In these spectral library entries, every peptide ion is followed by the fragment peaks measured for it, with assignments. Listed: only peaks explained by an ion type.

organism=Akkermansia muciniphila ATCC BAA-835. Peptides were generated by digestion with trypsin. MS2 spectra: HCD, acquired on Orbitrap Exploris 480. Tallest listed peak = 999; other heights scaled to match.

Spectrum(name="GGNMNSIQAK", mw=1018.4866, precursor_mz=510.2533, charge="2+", mz=[104.053,115.050,129.102,130.085,147.113,201.122,218.150,229.093,328.197,329.181,346.208,387.198,459.293,546.324,660.366,791.411,888.417], intensity=[146,201,999,127,281,69,349,516,178,279,327,177,164,577,741,286,62], ann=["imm(M)","b(2)","y(1)-H2O","y(1)-NH3","y(1)","y(2)-NH3","y(2)","b(3)","y(3)-H2O","y(3)-NH3","y(3)","y(7)-H2O^2","y(4)","y(5)","y(6)","y(7)","y(8)-NH3"])
Est. probability: 0.99